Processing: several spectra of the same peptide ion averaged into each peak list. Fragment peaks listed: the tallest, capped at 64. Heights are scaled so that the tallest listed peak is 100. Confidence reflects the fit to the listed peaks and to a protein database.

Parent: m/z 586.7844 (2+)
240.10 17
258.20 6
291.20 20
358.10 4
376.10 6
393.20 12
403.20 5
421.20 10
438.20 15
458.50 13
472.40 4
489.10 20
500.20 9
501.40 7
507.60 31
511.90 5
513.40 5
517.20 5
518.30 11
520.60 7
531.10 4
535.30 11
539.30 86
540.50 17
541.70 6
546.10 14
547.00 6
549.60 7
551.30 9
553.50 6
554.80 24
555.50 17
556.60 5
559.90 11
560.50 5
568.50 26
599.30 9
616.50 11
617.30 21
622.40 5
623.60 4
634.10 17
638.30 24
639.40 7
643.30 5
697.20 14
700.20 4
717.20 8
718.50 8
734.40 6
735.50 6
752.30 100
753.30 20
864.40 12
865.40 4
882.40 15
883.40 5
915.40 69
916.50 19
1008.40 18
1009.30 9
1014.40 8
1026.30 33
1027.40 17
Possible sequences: {"GTVYNVTM[+15.9949]GSK": "high"}
Mods: oxidation on M8
Formula: C49H81N13O18S
Monoisotopic mass: 1171.5543 Da
Backbone bonds with an ion: 8 of 10
Ion assignments:
240.10 17 b3-H2O+
258.20 6 b3+
291.20 20 y3+
358.10 4 unassigned
376.10 6 unassigned
393.20 12 a4+
403.20 5 b4-H2O+
421.20 10 b4+
438.20 15 y4+
458.50 13 unassigned
472.40 4 unassigned
489.10 20 unassigned
500.20 9 unassigned
501.40 7 unassigned
507.60 31 y9++
511.90 5 unassigned
513.40 5 unassigned
517.20 5 b5-H2O+
518.30 11 b5-NH3+
520.60 7 unassigned
531.10 4 unassigned
535.30 11 b5+
539.30 86 y5+
540.50 17 unassigned
541.70 6 unassigned
546.10 14 unassigned
547.00 6 unassigned
549.60 7 unassigned
551.30 9 unassigned
553.50 6 unassigned
554.80 24 unassigned
555.50 17 unassigned
556.60 5 unassigned
559.90 11 unassigned
560.50 5 unassigned
568.50 26 unassigned
599.30 9 unassigned
616.50 11 unassigned
617.30 21 b6-NH3+
622.40 5 unassigned
623.60 4 unassigned
634.10 17 unassigned
638.30 24 y6+
639.40 7 y6+ 13C
643.30 5 unassigned
697.20 14 unassigned
700.20 4 unassigned
717.20 8 unassigned
718.50 8 unassigned
734.40 6 y7-H2O+
735.50 6 unassigned
752.30 100 y7+
753.30 20 y7+ 13C
864.40 12 b8-H2O+
865.40 4 unassigned
882.40 15 b8+
883.40 5 b8+ 13C
915.40 69 y8+
916.50 19 y8+ 13C
1008.40 18 b10-H2O+
1009.30 9 b10-H2O+ 13C
1014.40 8 y9+
1026.30 33 b10+
1027.40 17 b10+ 13C

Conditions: organism=Schizosaccharomyces pombe. How were the ions fragmented? By CID. Expect fragment mass errors of up to 0.5 m/z.